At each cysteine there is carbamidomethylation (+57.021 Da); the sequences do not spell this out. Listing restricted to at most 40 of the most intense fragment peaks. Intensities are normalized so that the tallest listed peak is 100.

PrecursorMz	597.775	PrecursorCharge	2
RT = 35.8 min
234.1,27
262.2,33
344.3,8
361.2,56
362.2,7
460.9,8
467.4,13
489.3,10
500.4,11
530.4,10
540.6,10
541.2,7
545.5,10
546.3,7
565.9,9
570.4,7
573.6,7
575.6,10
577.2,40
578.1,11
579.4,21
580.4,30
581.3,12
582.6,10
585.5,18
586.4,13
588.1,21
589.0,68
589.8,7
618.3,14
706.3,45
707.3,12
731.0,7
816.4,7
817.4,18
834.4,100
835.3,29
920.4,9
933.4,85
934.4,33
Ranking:
1. NFVQEPM(+15.99)GEK	near certain, 99%
Modifications: oxidation on M7; Share of listed intensity explained: 72%; Cleavages seen: 5 of 9; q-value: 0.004
Assigned peaks: 577.2 is y5+ | 706.3 is y6+ | 834.4 is y7+ | 933.4 is y8+ | 467.4 is y8++ | 541.2 is y9++ | 262.2 is b2+ | 361.2 is b3+ | 489.3 is b4+ | 618.3 is b5+ | 816.4 is y7-H2O+ | 817.4 is y7-NH3+ | 344.3 is b3-NH3+ | 234.1 is a2+ | 589.0 is precursor-H2O++ | 362.2 is b3+ iso1 | 578.1 is y5+ iso1 | 707.3 is y6+ iso1 | 835.3 is y7+ iso1 | 934.4 is y8+ iso1

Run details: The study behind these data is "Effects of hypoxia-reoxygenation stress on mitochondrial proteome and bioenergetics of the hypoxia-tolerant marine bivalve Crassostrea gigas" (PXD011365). The sample originates from Magallana gigas. Experimental condition: material: gill mitochondria; extract: phosphoprotein-enriched mitochondrial proteins. Protease used: trypsin. Peptide fragmentation: CID. Fragment m/z values are accurate only to about 0.5.